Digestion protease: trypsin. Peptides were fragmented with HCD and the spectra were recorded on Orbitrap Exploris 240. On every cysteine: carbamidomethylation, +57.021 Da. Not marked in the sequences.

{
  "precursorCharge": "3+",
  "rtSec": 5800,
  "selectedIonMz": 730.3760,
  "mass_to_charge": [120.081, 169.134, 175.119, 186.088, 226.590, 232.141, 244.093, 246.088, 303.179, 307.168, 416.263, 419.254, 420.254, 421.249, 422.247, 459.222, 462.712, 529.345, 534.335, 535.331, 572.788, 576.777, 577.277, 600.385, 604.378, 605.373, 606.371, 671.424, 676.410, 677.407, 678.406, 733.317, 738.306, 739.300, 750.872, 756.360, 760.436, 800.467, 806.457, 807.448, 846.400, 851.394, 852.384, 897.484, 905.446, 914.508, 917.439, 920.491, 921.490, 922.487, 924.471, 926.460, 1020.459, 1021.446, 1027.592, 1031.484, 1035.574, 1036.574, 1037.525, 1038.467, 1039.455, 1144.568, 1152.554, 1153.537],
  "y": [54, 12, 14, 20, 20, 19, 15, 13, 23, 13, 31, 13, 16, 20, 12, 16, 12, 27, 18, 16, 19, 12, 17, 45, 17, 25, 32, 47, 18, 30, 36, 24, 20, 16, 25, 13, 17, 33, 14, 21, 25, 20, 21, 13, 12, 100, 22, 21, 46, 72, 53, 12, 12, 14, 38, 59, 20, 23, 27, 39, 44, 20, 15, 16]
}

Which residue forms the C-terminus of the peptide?
Arginine, R.

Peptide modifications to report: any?
No, none to report.

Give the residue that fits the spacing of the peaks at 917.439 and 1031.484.
Gap of 114.045 observed, consistent with residue mass 114.043 for asparagine (N).

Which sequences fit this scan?
TPGFSGADLANLMNEAAILAGR
Confidence: confident
Also possible: none in contention

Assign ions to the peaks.
175.119 [y1], 232.141 [y2], 303.179 [y3], 416.263 [y4], 529.345 [y5], 600.385 [y6], 671.424 [y7], 800.467 [y8], 914.508 [y9], 733.317 [b8], 846.400 [b9], 917.439 [b10], 1031.484 [b11], 1144.568 [b12], 897.484 [y9-17], 244.093 [int. GAD], 120.081 [imm. F]

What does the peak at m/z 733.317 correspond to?
The ion b8 gives the peak at m/z 733.317; it corresponds to the first 8 residues (TPGFSGAD), charge 1+.